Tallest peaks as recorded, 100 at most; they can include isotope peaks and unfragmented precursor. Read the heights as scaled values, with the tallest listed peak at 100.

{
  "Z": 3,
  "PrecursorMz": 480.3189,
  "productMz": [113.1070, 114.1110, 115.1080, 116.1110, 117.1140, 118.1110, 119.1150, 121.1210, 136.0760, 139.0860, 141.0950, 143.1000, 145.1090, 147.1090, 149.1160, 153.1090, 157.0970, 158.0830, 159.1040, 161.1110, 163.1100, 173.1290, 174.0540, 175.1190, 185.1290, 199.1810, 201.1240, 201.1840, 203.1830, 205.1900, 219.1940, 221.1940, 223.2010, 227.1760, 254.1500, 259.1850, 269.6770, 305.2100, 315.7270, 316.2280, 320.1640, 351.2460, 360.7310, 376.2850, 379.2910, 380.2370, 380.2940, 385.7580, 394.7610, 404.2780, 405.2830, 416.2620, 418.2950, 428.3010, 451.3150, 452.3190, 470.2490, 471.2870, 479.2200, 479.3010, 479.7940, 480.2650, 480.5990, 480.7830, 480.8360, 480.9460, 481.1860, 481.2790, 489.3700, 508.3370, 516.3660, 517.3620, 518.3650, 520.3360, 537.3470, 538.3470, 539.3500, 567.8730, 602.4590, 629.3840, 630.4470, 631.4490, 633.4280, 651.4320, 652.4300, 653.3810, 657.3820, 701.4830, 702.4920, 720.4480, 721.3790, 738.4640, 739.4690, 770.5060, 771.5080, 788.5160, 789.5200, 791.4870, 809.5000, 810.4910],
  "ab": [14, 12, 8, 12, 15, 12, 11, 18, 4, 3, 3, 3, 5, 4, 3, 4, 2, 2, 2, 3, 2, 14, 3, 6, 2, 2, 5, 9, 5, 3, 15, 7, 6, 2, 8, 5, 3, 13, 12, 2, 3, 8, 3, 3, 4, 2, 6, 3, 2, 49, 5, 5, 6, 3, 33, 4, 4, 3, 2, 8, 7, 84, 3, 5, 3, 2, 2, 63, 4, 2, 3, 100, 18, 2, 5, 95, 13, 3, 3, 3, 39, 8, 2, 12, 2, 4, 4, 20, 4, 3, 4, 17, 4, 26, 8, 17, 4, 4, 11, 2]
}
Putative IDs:
1) (+304.21)-VLIASLSK(+304.21), probability 99%
Calculated monoisotopic mass: 1437.9380 Da
Intensity explained: 63%
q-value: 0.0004
From protein: Uncharacterized protein (PTTT1_LOCUS39373, A0A8J9TIU4)
Location: 337-344
Organism: Phaeodactylum tricornutum
Annotated peaks:
517.3620 → b2+
538.3470 → y2+
404.2780 → b1+
630.4470 → b3+
451.3150 → y1+
770.5060 → b5-H2O+
701.4830 → b4+
121.1210 → tag reporter
518.3650 → b2+ isotope
788.5160 → b5+
738.4640 → y4+
117.1140 → tag reporter
113.1070 → tag reporter
173.1290 → int. SL-CO
539.3500 → y2+ isotope
305.2100 → cleaved tag
118.1110 → tag reporter
114.1110 → tag reporter
651.4320 → y3+
116.1110 → tag reporter
119.1150 → tag reporter
809.5000 → y5+
115.1080 → tag reporter
631.4490 → b3+ isotope
771.5080 → b5-H2O+ isotope
201.1240 → int. SL
405.2830 → b1+ isotope
452.3190 → y1+ isotope
791.4870 → y5-H2O+
489.3700 → a2+
702.4920 → b4+ isotope
739.4690 → y4+ isotope
789.5200 → b5+ isotope
376.2850 → a1+
720.4480 → y4-H2O+
360.7310 → y4-H2O++
269.6770 → y2++
520.3360 → y2-H2O+
633.4280 → y3-H2O+
185.1290 → int. IA
199.1810 → int. LI-CO
652.4300 → y3+ isotope
227.1760 → int. LI

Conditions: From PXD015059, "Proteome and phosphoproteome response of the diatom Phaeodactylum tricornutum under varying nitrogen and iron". The sample originates from Phaeodactylum tricornutum. For digestion, trypsin was used. The mass spectrometer was LTQ Orbitrap Velos.